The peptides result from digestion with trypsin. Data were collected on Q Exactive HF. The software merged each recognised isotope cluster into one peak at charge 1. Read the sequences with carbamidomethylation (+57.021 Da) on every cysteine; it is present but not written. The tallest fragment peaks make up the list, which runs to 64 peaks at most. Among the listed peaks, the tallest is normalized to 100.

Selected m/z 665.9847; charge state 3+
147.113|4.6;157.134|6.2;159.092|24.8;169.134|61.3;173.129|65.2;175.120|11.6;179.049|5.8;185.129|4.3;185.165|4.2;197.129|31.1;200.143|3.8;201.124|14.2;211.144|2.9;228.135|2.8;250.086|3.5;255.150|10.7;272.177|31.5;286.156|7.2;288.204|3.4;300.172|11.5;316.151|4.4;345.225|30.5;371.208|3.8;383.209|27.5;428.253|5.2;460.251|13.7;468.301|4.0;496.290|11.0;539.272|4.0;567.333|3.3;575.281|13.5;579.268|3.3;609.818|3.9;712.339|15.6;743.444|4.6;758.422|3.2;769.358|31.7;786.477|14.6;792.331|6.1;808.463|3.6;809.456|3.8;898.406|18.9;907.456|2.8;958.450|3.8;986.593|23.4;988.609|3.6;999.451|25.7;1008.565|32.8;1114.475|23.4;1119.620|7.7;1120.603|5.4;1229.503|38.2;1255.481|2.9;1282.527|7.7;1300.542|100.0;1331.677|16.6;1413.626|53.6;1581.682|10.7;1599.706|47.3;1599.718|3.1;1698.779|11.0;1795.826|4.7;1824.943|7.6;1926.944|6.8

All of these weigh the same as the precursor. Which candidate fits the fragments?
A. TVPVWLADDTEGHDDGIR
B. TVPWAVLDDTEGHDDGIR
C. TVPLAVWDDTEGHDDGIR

A fits best.

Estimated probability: 0.99
Matched peaks:
| m/z | ion |
|---|---|
| 157.134 | int. LA-CO |
| 159.092 | imm. W |
| 169.134 | int. VP-CO |
| 173.129 | a2 |
| 175.120 | y1 |
| 185.129 | int. LA |
| 197.129 | int. VP |
| 201.124 | b2 |
| 272.177 | int. WL-CO |
| 286.156 | int. VW |
| 288.204 | y2 |
| 300.172 | int. WL |
| 345.225 | y3 |
| 371.208 | int. WLA |
| 383.209 | int. PVW |
| 460.251 | y4 |
| 496.290 | int. PVWL |
| 567.333 | int. PVWLA |
| 575.281 | y5 |
| 712.339 | y6 |
| 769.358 | y7 |
| 898.406 | y8 |
| 999.451 | y9 |
| 1114.475 | y10 |
| 1229.503 | y11 |
| 1282.527 | y12-H2O |
| 1300.542 | y12 |
| 1413.626 | y13 |
| 1581.682 | y14-H2O |
| 1599.706 | y14 |
| 1698.779 | y15 |
| 1795.826 | y16 |